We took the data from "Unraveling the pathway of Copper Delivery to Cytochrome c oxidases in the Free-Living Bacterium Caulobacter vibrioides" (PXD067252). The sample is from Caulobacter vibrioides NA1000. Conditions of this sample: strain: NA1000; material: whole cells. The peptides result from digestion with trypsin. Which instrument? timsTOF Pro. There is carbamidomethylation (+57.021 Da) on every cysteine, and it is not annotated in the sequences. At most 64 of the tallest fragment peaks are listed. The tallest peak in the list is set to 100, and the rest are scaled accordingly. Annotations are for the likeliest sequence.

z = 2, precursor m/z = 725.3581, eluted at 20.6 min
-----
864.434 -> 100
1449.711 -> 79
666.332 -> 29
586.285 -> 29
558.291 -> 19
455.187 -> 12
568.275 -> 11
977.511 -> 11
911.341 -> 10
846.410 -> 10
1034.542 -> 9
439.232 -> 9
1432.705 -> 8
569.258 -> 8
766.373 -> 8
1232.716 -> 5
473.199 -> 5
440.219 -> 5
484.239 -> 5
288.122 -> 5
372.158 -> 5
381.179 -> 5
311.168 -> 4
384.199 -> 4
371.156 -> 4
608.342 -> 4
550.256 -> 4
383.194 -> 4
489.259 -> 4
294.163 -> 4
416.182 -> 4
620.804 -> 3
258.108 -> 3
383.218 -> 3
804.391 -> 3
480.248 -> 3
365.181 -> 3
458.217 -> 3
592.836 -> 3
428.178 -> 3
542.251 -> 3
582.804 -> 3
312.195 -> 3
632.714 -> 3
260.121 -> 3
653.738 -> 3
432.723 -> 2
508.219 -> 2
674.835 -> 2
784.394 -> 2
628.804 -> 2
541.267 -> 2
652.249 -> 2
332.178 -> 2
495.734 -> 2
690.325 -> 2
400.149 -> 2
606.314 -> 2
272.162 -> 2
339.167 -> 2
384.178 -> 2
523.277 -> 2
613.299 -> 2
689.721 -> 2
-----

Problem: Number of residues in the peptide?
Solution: A total of 14 residues.

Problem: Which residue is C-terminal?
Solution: R, arginine.

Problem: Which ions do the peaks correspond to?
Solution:
y3+	383.218
y6+	666.332
y7++	384.199
y8+	864.434
y8++	432.723
y9+	977.511
y9++	489.259
y10+	1034.542
y13++	674.835
b3+	288.122
b4+	416.182
b5+	473.199
b6+	586.285
b8+	784.394
y8-H2O+	846.410
y9-H2O++	480.248
b5-H2O+	455.187
b6-H2O+	568.275
b6-NH3+	569.258
b8-H2O+	766.373
a3+	260.121
a6+	558.291
prec+	1449.711
internal-EQ	258.108
internal-LPT	312.195

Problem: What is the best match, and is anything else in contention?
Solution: TGEQGLPTPEGAHR (0.99)

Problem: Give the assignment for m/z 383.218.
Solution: m/z 383.218 represents y3+, namely the last 3 residues (AHR), charge 1+.

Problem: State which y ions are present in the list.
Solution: y3, y6, y7, y8, y9, y10 and y13.

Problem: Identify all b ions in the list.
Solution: b3, b4, b5, b6 and b8.

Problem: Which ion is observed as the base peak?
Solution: m/z 864.434 is y8+: the last 8 residues (PTPEGAHR), charge 1+.